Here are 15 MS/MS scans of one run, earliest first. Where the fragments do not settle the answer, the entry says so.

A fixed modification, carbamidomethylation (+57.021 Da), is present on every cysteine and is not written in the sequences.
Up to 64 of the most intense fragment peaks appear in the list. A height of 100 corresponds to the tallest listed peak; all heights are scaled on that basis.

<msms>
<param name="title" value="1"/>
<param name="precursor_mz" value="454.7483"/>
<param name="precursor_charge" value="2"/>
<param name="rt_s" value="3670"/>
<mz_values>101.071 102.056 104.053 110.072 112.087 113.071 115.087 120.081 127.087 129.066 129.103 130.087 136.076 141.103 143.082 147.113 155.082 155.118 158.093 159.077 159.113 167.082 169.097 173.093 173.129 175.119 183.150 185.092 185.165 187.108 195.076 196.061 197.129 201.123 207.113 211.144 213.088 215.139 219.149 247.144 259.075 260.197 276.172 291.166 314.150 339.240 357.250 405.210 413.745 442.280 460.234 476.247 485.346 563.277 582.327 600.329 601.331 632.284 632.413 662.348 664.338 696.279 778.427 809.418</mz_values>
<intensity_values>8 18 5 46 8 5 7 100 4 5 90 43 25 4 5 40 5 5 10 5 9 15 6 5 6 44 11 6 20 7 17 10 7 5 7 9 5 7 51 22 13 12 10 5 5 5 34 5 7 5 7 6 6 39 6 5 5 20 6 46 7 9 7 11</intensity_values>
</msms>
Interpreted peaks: 175.119 y1 +R, 405.210 y3 +TE, 476.247 y4 +A, 563.277 y5 +S, 662.348 y6 +V, 809.418 y7 +F, 247.144 b2 +VF, 158.093 y1-NH3, 219.149 a2, 102.056 Imm-E, 112.087 Imm-R-NH3, 120.081 Imm-F
Possible sequences:
1) VFVSATER (0.90)
2) EM[Oxidation]FKPLK (0.05)
Different peptides fit this precursor.

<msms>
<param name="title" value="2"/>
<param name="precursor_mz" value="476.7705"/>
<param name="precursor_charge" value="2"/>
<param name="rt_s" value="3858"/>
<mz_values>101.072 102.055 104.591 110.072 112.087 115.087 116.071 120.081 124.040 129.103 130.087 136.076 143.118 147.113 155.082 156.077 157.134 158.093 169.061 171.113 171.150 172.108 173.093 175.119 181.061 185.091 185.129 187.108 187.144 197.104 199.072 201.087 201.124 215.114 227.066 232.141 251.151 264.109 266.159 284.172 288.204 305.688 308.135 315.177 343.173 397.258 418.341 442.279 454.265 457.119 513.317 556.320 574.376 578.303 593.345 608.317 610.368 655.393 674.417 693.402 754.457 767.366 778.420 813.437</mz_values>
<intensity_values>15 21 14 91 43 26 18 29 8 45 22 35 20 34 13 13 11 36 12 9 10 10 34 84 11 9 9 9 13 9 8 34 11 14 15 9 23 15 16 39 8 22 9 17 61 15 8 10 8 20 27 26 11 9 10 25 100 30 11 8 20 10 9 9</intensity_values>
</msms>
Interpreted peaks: none
Possible sequences: none found

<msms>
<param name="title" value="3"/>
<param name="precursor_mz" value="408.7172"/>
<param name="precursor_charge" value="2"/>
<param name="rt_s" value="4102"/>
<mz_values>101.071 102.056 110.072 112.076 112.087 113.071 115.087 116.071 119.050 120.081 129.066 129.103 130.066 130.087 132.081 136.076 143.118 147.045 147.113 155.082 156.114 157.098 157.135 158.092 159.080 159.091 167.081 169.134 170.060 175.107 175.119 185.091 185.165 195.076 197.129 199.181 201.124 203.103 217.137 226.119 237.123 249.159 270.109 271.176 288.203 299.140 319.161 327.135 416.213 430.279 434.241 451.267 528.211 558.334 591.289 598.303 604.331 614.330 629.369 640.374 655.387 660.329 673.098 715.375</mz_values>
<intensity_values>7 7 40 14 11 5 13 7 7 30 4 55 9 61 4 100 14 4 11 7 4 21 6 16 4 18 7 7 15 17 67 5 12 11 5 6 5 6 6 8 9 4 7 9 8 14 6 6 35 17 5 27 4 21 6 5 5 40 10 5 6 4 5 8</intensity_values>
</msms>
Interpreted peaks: 147.113 y1 +K, 319.161 y3 +GD, 416.213 y4 +P, 660.329 y6 +LM, 157.098 b2 +GV, 130.087 y1-NH3, 129.103 a2, 270.109 PGD internal
Possible sequences:
1) GVLMPGDK (0.55)

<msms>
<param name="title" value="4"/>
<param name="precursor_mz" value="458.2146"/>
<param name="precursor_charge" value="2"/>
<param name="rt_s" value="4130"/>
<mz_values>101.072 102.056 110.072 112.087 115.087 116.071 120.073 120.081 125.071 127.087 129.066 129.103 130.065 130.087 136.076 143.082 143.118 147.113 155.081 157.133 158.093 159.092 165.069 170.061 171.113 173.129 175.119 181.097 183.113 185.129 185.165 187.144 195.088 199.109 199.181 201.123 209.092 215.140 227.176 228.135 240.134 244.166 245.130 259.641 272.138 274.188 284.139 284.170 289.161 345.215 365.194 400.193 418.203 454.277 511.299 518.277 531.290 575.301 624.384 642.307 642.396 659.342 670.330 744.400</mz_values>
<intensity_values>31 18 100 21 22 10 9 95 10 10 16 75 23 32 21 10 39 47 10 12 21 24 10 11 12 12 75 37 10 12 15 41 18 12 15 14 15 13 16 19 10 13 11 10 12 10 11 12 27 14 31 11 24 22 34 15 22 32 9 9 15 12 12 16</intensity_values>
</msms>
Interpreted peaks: none
Possible sequences: no reliable match

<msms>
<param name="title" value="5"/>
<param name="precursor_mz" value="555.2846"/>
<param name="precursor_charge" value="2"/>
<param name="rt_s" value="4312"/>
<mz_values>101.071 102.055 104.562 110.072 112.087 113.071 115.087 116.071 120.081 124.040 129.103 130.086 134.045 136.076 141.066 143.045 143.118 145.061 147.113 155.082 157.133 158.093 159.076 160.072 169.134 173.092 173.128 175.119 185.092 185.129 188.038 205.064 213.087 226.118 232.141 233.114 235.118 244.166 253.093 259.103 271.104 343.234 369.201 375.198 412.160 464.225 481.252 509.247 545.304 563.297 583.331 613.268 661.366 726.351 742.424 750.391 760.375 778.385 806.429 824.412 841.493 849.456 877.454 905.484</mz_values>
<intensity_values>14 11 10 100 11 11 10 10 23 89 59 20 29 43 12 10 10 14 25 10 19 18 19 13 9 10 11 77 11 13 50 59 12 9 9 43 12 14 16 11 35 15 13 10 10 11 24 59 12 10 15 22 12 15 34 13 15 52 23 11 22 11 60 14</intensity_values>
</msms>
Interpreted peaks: none
Possible sequences: unknown

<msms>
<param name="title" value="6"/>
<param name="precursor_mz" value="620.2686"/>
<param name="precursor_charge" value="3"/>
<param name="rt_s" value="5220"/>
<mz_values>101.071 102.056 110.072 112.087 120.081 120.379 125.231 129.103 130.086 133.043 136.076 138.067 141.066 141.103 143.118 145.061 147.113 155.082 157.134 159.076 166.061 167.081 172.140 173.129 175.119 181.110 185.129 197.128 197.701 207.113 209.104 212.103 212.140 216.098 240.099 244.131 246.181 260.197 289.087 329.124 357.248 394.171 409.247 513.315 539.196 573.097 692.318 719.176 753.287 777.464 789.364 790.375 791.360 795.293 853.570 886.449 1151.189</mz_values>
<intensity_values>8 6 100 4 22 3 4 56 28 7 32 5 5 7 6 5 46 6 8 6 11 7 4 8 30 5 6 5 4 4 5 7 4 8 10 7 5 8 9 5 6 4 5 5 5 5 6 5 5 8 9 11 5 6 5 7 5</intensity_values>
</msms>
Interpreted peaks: none
Possible sequences: no reliable match

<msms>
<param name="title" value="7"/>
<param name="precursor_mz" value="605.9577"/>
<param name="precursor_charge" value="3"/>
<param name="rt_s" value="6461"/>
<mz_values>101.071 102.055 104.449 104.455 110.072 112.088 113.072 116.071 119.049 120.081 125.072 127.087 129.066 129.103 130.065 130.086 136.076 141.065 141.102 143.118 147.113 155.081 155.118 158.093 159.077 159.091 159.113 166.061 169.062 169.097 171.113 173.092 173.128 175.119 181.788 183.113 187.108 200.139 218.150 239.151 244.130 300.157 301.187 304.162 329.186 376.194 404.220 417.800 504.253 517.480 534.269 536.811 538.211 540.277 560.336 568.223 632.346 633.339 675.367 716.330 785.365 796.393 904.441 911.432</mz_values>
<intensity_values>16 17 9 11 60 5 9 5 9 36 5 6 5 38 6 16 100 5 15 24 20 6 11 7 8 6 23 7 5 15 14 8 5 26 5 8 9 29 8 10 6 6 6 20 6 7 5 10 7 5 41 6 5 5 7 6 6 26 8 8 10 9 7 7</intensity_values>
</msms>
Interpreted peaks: none
Possible sequences: no confident match

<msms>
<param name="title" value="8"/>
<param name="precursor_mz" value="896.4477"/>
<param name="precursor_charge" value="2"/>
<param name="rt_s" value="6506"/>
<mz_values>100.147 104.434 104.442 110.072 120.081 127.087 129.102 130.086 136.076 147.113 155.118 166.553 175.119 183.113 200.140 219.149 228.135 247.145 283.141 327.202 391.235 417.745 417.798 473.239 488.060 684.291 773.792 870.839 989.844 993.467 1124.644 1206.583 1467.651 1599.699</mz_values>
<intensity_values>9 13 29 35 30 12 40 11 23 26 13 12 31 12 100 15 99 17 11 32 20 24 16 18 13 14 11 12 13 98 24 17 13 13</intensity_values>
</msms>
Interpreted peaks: 147.113 y1 +K, 993.467 y9, 1206.583 y11 +NV, 228.135 b2 +NI, 327.202 b3 +V, 129.102 y1-H2O, 130.086 y1-NH3, 200.140 a2, 136.076 Imm-Y
Possible sequences:
1) NIVSTANVPASDNQAYK (0.90)

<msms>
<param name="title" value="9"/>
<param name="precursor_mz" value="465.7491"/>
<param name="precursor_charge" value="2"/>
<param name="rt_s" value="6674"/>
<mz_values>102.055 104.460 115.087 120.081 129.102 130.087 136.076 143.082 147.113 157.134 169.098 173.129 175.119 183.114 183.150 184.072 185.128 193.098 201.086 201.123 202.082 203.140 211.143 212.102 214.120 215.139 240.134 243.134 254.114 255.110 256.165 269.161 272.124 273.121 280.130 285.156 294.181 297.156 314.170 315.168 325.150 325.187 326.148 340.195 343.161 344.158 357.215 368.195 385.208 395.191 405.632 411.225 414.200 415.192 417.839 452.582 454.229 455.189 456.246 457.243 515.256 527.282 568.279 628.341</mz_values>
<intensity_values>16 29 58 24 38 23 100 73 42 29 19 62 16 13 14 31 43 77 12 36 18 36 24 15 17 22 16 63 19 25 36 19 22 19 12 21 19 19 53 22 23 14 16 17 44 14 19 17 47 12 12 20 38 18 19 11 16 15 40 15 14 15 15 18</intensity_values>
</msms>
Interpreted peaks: 203.140 y2 +LA, 143.082 b2 +AA, 256.165 b3 +I, 385.208 b4 +E, 456.246 b5 +A, 527.282 b6 +A, 185.128 y2-H2O, 115.087 a2, 357.215 a4, 102.055 Imm-E
Possible sequences:
1) AAIEAAGGSLA (0.90)

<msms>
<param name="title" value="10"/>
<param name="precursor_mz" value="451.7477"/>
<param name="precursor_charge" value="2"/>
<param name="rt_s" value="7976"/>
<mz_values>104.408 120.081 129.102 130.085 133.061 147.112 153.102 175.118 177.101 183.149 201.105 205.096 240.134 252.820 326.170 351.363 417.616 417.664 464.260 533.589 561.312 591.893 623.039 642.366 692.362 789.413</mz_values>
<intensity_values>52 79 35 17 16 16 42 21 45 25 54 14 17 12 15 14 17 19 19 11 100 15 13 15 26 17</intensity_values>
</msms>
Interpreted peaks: 175.118 y1 +R, 464.260 y4 +AAF, 561.312 y5 +P, 789.413 y7 +PM, 183.149 a2, 240.134 PAA internal, 120.081 Imm-F
Possible sequences:
1) IPMPAAFR (0.95)

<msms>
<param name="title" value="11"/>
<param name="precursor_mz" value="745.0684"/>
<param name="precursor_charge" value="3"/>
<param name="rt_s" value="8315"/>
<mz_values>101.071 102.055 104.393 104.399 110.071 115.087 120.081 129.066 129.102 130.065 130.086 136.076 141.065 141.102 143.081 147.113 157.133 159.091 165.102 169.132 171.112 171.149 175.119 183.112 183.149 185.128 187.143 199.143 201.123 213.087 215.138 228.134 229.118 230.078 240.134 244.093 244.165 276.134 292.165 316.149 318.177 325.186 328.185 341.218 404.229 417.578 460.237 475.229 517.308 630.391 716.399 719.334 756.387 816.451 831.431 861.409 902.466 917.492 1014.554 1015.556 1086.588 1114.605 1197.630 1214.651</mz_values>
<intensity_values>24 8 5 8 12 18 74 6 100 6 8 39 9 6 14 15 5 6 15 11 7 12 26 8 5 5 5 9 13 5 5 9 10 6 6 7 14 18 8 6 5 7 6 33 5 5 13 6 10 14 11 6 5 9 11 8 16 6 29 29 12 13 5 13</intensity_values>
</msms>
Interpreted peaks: 147.113 y1 +K, 244.165 y2 +P, 341.218 y3 +P, 171.112 y3(2+), 1114.605 y10, 229.118 b2 +LD, 716.399 b6, 129.102 y1-H2O, 130.086 y1-NH3, 201.123 a2, 316.149 VES internal, 325.186 PVQ internal, 101.071 Imm-Q, 102.055 Imm-E, 120.081 Imm-F, 136.076 Imm-Y
Possible sequences:
1) LDYKPVQM[Oxidation]KPLTVESFPPK (0.85)
Probably co-isolated: AAFDKADAANDQPTADLLTQR (3+), giving 143.081 b2, 175.119 y1, 517.308 y4, 630.391 y5, 719.334 b7, 816.451 y7, 861.409 b9, 1014.554 y9

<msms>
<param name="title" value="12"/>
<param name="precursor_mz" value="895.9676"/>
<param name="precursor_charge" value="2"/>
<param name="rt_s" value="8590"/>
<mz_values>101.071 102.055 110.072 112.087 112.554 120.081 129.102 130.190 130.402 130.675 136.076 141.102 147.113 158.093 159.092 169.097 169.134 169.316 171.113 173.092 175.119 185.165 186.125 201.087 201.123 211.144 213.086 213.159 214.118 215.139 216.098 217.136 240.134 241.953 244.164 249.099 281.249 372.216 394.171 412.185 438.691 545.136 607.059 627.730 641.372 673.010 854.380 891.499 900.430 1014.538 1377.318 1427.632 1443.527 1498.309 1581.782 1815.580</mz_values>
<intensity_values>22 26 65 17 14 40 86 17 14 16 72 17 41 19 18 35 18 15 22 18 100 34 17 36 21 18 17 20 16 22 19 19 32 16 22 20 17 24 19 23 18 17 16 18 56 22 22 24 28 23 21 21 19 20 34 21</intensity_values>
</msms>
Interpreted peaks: none
Possible sequences: unassigned

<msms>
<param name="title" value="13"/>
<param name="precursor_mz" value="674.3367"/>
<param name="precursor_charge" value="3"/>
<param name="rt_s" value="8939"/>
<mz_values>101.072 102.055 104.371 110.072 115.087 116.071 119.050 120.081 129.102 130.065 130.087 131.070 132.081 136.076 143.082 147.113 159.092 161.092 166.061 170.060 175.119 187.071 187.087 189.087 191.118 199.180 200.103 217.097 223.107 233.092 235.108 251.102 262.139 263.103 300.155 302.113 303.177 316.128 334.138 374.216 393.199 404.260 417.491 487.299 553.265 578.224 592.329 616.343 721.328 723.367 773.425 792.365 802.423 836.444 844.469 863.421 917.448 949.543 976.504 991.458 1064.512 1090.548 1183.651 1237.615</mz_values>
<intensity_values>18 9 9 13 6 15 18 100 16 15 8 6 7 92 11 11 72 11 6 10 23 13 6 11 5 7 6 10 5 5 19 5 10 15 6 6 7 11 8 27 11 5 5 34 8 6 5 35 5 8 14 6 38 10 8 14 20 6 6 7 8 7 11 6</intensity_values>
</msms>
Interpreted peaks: 175.119 y1 +R, 773.425 y8, 844.469 y9 +A, 721.328 b7, 792.365 b8 +A, 991.458 b10 +AQ, 723.367 y14-H2O(2+), 101.072 Imm-Q, 136.076 Imm-Y, 159.092 Imm-W
Possible sequences:
1) ARGDASYAAQWAGQAAALSR (0.85)
Probably co-isolated: EGLIDEQFNITNEDTRK (3+), giving 147.113 y1, 187.071 b2, 300.155 b3, 404.260 y3, 863.421 y7, 976.504 y8, 1090.548 y9, 1237.615 y10

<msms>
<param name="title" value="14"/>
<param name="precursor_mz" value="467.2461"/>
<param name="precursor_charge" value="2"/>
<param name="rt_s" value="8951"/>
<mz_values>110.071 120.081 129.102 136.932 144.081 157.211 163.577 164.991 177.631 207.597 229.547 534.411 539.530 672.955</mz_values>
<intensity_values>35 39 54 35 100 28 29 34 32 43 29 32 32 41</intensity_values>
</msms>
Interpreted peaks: none
Possible sequences:
1) KEQELMR (0.55)

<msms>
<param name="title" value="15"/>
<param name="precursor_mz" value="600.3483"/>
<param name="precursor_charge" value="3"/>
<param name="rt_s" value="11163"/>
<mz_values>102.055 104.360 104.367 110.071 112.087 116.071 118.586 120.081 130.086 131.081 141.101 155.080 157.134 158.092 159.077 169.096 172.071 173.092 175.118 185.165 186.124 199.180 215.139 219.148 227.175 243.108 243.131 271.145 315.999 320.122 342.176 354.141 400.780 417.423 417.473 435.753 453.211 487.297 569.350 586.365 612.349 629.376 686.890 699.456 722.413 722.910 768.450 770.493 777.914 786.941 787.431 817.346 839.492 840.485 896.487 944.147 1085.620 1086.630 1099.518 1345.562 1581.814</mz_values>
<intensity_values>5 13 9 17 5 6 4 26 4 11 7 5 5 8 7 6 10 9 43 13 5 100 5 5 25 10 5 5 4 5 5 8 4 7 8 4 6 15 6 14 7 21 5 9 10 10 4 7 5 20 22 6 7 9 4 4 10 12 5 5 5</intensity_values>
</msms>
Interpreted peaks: 175.118 y1 +R, 629.376 y5, 686.890 y12(2+), 722.413 y13(2+) +A, 786.941 y14(2+) +E, 227.175 b2 +LI, 158.092 y1-NH3, 612.349 y5-NH3, 768.450 y6-NH3, 839.492 y7-NH3, 1085.620 y9-NH3, 199.180 a2, 172.071 GN internal, 215.139 IE-CO internal, 243.108 AGN internal, 243.131 IE internal, 342.176 AGNV internal, 102.055 Imm-E, 112.087 Imm-R-NH3, 120.081 Imm-F, 722.910 y13(2+) isotope, 1086.630 y9-NH3 isotope
Possible sequences:
1) LIEAGNVFVARPPLFR (0.90)

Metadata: Organism(s): Bordetella bronchiseptica. Sample details: material: cells; medium: Stainer-Scholte medium. The proteins were cleaved with trypsin. What were the spectra measured on? Q Exactive.